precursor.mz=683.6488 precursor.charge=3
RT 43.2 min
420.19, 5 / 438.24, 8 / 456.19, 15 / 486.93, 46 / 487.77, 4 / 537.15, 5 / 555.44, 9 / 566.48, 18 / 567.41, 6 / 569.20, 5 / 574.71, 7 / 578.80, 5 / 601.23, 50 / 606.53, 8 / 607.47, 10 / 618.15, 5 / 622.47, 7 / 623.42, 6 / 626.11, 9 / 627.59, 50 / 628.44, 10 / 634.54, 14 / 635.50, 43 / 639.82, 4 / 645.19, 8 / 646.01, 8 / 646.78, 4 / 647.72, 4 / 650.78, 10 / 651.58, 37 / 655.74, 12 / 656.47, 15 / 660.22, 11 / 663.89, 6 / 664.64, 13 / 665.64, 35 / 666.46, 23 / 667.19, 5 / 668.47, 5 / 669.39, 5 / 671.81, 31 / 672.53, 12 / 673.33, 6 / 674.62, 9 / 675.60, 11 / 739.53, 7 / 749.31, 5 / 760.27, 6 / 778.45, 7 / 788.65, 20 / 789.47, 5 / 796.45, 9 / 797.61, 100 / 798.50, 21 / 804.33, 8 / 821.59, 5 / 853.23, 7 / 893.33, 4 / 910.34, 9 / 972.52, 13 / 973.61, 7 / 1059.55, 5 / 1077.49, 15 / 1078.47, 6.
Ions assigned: 566.48 [y5] | 804.33 [y7 +GT[Phospho]] | 972.52 [y9 +PA] | 1059.55 [y10 +S] | 627.59 [y12 2+ +PP] | 655.74 [y13 2+ +G] | 797.61 [y16 2+ +PEG] | 910.34 [y18 2+ +PQ] | 456.19 [b4] | 739.53 [b7 +PEG] | 796.45 [b8 +G] | 893.33 [b9 +P] | 1077.49 [b11 +PS] | 635.50 [y14-H3PO4 2+] | 778.45 [b8-H2O] | 486.93 [b10-H2O 2+ or y9 2+] | 567.41 [y5 M+1] | 973.61 [y9 M+1] | 1078.47 [b11 M+1]
Sequence: ETPQPEGGPPSPAGT[Phospho]PPQPK
Reliability: near certain
Modified residues: phosphorylation on T15 | Precursor error: -0.3 ppm | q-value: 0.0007 | Observed mass: 2047.925 Da | Residues whose order the peaks leave open: E1-T2, P3-Q4, P5-G7, P12-A13, G14-T15, P16-K20

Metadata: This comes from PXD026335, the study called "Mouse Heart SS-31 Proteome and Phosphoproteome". Derived from Mus musculus. Sample conditions: material: heart; extract: phosphopeptide enrichment (Fe-IMAC); method: LTQ Orbitrap Velos, CID ion trap MS/MS. Proteins were digested with trypsin. Fragmented using CID. Fragments were measured at unit resolution, so match them within 0.5 m/z.